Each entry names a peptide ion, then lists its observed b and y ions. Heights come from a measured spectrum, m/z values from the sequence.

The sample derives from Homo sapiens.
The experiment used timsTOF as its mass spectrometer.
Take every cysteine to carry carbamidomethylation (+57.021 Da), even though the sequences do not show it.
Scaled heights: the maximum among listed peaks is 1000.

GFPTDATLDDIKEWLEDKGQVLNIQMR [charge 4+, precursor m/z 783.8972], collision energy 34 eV
274.155 | 935 = y(4) 2+
518.225 | 1000 = b(5)
547.302 | 442 = y(4)
593.840 | 543 = y(10) 2+
661.345 | 435 = y(5)
772.417 | 942 = y(13) 2+
774.429 | 572 = y(6)
873.497 | 580 = y(7)
973.955 | 667 = b(17) 2+
1050.567 | 283 = y(17) 2+
1108.081 | 667 = y(18) 2+
1272.660 | 659 = y(21) 2+

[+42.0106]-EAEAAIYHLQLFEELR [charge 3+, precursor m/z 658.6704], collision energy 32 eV
243.098 | 368 = b(2)
288.203 | 204 = y(2)
372.140 | 204 = b(3)
443.177 | 409 = b(4)
514.214 | 104 = b(5)
546.288 | 314 = y(4)
592.825 | 271 = y(9) 2+
674.356 | 613 = y(10) 2+
693.357 | 349 = y(5)
730.898 | 579 = y(11) 2+
766.417 | 651 = y(12) 2+
801.936 | 1000 = y(13) 2+
806.441 | 390 = y(6)
843.904 | 314 = b(14) 2+
866.457 | 437 = y(14) 2+
901.975 | 176 = y(15) 2+
927.421 | 271 = b(8)
934.499 | 182 = y(7)
1047.583 | 123 = y(8)
1184.642 | 211 = y(9)
1347.706 | 242 = y(10)

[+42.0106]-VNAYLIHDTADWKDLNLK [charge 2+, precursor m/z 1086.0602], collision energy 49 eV
260.197 | 1000 = y(2)
490.230 | 782 = b(4)
603.314 | 425 = b(5)
730.446 | 523 = y(6)
1031.552 | 782 = y(8)
1441.675 | 195 = b(12)
1568.807 | 322 = y(13)

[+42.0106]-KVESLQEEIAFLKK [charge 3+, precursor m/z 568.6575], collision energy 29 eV
300.174 | 503 = b(5) 2+
388.292 | 546 = y(3)
486.256 | 1000 = b(4)
489.287 | 397 = y(8) 2+
535.360 | 532 = y(4)
585.306 | 652 = b(10) 2+
599.340 | 489 = b(5)
606.397 | 326 = y(5)
653.374 | 660 = y(11) 2+
719.481 | 511 = y(6)
727.398 | 454 = b(6)
848.524 | 305 = y(7)
856.441 | 461 = b(7)
977.567 | 227 = y(8)
985.484 | 390 = b(8)
1105.625 | 184 = y(9)

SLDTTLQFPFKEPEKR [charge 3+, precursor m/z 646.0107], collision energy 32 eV
303.214 | 283 = y(2)
316.150 | 140 = b(3)
393.727 | 250 = y(6) 2+
417.198 | 277 = b(4)
518.246 | 100 = b(5)
529.309 | 167 = y(4)
589.322 | 573 = y(9) 2+
631.330 | 250 = b(6)
653.351 | 90 = y(10) 2+
658.352 | 167 = y(5)
704.361 | 137 = b(12) 2+
709.893 | 147 = y(11) 2+
760.417 | 333 = y(12) 2+
786.447 | 537 = y(6)
810.941 | 257 = y(13) 2+
817.409 | 103 = b(14) 2+
868.454 | 1000 = y(14) 2+
906.457 | 280 = b(8)
933.515 | 193 = y(7)
1003.509 | 90 = b(9)
1030.568 | 153 = y(8)
1177.636 | 250 = y(9)

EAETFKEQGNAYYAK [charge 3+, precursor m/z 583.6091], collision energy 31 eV
308.160 | 289 = y(5) 2+
330.130 | 380 = b(3)
381.213 | 231 = y(3)
431.177 | 591 = b(4)
482.225 | 461 = b(8) 2+
544.277 | 553 = y(4)
586.291 | 389 = y(10) 2+
615.314 | 327 = y(5)
659.825 | 442 = y(11) 2+
710.349 | 692 = y(12) 2+
729.357 | 452 = y(6)
774.870 | 399 = y(13) 2+
786.378 | 1000 = y(7)
810.389 | 370 = y(14) 2+
835.383 | 240 = b(7)
914.437 | 173 = y(8)
1043.479 | 341 = y(9)
1134.506 | 120 = b(10)
1171.574 | 260 = y(10)

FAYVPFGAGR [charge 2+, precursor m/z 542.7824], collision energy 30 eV
219.113 | 72 = b(2)
360.199 | 248 = y(4)
382.176 | 182 = b(3)
507.267 | 123 = y(5)
578.297 | 151 = b(5)
604.320 | 1000 = y(6)
703.389 | 307 = y(7)
866.452 | 156 = y(8)
937.489 | 105 = y(9)

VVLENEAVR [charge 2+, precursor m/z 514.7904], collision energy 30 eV
274.187 | 35 = y(2)
312.228 | 105 = b(3)
345.224 | 106 = y(3)
474.267 | 107 = y(4)
588.310 | 227 = y(5)
684.356 | 106 = b(6)
717.353 | 579 = y(6)
755.393 | 35 = b(7)
830.437 | 1000 = y(7)
929.505 | 36 = y(8)

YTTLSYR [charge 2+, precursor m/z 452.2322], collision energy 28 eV
265.118 | 346 = b(2)
338.182 | 179 = y(2)
425.214 | 469 = y(3)
538.298 | 385 = y(4)
639.346 | 1000 = y(5)
740.394 | 331 = y(6)

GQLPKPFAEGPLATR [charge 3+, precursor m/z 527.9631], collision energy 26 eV
276.167 | 468 = y(2)
299.171 | 723 = b(3)
347.204 | 301 = y(3)
460.288 | 589 = y(4)
529.785 | 919 = y(10) 2+
557.341 | 625 = y(5)
593.833 | 543 = y(11) 2+
614.362 | 405 = y(6)
642.359 | 509 = y(12) 2+
698.901 | 1000 = y(13) 2+
743.405 | 347 = y(7)
814.442 | 335 = y(8)
839.477 | 231 = b(8)
961.510 | 428 = y(9)
968.520 | 295 = b(9)
1025.542 | 358 = b(10)
1058.563 | 179 = y(10)
1186.658 | 266 = y(11)

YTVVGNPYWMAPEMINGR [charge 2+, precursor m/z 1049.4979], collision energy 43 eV
364.187 | 582 = b(3)
634.320 | 1000 = b(6)
719.350 | 674 = y(6)
731.372 | 884 = b(7)
816.403 | 477 = y(7)
887.440 | 558 = y(8)
894.436 | 616 = b(8)
1018.481 | 430 = y(9)
1080.515 | 477 = b(9)
1204.560 | 826 = y(10)
1282.593 | 756 = b(11)
1367.624 | 604 = y(11)

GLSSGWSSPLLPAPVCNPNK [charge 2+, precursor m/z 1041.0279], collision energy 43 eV
588.278 | 414 = b(6)
632.282 | 599 = y(5)
675.310 | 592 = b(7)
762.342 | 1000 = b(8)
828.403 | 382 = y(7)
859.394 | 261 = b(9)
972.479 | 344 = b(10)
996.493 | 567 = y(9)
1085.563 | 261 = b(11)
1109.577 | 325 = y(10)
1319.714 | 376 = y(12)
1493.778 | 274 = y(14)